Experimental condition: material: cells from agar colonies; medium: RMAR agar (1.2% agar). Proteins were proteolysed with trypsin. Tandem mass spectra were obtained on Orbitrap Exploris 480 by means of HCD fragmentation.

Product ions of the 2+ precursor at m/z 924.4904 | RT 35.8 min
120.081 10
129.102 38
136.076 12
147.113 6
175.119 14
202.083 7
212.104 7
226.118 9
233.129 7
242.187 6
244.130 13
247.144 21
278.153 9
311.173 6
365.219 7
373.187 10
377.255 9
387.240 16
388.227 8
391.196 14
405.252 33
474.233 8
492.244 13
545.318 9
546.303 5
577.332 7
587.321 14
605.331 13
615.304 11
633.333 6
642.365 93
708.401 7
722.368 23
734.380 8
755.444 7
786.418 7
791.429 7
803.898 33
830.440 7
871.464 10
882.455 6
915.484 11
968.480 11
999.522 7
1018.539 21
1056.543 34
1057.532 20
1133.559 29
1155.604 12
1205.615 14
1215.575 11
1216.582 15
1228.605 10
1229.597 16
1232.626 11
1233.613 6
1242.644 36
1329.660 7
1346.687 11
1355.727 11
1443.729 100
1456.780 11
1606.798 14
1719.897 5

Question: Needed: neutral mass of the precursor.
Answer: The m/z less the proton mass (1.00728), all multiplied by 2, is 1846.966 Da.

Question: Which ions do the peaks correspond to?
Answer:
120.081	imm(F)
136.076	imm(Y)
175.119	y1
212.104	int. PN
242.187	b2
311.173	int. PNV
377.255	a3
387.240	b3-H2O
388.227	b3-NH3
405.252	b3
474.233	int. YPNV
708.401	y6
722.368	y12^2+
803.898	y13^2+
830.440	b7
871.464	y7
915.484	p-H2O^2+
1018.539	y8
1133.559	y9
1232.626	y10
1329.660	y11-NH3
1346.687	y11
1443.729	y12
1606.798	y13
1719.897	y14

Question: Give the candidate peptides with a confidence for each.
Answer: KLYPNVDFYSGIIYR (99%)
Probably mixed in: DKFTISVGDELPPGIMK (2+), giving y1 147.113, b2 244.130, y2 278.153, b3 391.196, b4 492.244, b5 605.331, y6 642.365, y7 755.444, b7 791.429, y9 999.522, y10 1056.543, y11 1155.604, y12 1242.644, y13 1355.727, y14 1456.780